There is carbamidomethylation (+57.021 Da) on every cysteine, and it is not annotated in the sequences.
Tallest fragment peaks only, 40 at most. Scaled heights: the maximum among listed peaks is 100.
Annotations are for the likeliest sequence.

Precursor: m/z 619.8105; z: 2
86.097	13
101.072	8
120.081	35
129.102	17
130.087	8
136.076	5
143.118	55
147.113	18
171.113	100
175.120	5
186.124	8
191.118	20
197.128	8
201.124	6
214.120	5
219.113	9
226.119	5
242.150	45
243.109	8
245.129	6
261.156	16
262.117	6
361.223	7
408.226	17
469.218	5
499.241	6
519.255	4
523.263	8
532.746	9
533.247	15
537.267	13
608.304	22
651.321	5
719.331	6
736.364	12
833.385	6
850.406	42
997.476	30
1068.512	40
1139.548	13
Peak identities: 147.113 y1 +K | 261.156 y2 +N | 408.226 y3 +F | 537.267 y4 +E | 608.304 y5 +A | 736.364 y6 +Q | 850.406 y7 +N | 997.476 y8 +F | 499.241 y8++ | 1068.512 y9 +A | 1139.548 y10 +A | 171.113 b2 +VA | 242.150 b3 +A | 129.102 y1-H2O | 130.087 y1-NH3 | 519.255 y4-H2O | 719.331 y6-NH3 | 833.385 y7-NH3 | 143.118 a2 | 191.118 int. AF-CO | 219.113 int. AF | 243.109 int. NQ | 262.117 int. FN | 101.072 imm(Q) | 120.081 imm(F)
Candidate peptides:
1) VAAFNQAEFNK 0.99
Formula: C56H83N15O17; Theoretical neutral mass: 1237.6091 Da; Precursor mass error: -2.2 ppm; Intensity explained: 83%; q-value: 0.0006; Protein match: eEF-1B gamma (WBGene00099931, A0A2A6CSP6); Residues: 193-203; Organism: Pristionchus pacificus; Stretches of unproven order: none

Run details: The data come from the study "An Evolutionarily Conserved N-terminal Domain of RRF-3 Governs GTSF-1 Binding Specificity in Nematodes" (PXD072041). The study's record names Caenorhabditis briggsae and Pristionchus pacificus. Enzyme used for proteolysis: trypsin. Acquisition details: instrument Q Exactive Plus, fragmentation HCD.